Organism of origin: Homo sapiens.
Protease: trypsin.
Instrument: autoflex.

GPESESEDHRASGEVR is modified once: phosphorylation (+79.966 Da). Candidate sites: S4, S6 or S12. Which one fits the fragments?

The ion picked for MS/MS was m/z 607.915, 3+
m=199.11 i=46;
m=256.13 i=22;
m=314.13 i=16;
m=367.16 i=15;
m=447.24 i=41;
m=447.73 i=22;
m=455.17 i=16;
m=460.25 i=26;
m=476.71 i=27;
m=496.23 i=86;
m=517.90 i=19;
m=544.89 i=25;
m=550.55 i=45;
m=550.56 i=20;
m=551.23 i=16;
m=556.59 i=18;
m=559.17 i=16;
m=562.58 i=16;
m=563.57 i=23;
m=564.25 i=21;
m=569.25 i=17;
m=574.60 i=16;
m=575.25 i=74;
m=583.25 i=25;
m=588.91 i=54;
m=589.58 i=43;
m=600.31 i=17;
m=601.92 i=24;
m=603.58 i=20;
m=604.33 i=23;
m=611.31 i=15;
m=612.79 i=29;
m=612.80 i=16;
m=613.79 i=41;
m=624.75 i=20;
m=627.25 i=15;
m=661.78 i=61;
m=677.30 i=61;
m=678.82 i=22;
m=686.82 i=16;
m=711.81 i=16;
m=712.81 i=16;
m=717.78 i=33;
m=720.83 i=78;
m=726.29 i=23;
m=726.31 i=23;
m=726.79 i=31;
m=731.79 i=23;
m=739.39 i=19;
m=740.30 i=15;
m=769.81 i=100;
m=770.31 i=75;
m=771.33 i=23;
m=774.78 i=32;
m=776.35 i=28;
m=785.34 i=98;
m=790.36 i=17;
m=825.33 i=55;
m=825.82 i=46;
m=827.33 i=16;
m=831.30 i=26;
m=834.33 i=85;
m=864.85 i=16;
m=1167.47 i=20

S12 is the modified position, so the peptide reads GPESESEDHRAS[+79.9663]GEVR. When tested against y5^2 at 314.13, y8^2 at 496.23 and b8 at 831.30, the placement at S12 holds and the placement at S6 does not. What is seen for y8^2 at 496.23, y11^2 at 661.78 and b8 at 831.30 fits S12 and does not fit S4.

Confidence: high
Fragment annotation: [(256.13, "a3"), (314.13, "y5^2"), (447.24, "y8-98^2"), (460.25, "y4"), (496.23, "y8^2"), (575.25, "prec-98^3"), (588.91, "y15^3"), (600.31, "y6-98"), (601.92, "prec-18^3"), (612.79, "y11-98^2"), (627.25, "y5"), (661.78, "y11^2"), (677.30, "y12-98^2"), (717.78, "y12-17^2"), (720.83, "y13-98^2"), (769.81, "y13^2"), (774.78, "b14^2"), (785.34, "y14-98^2"), (825.33, "y14-18^2"), (825.82, "y14-17^2"), (831.30, "b8"), (834.33, "y14^2")]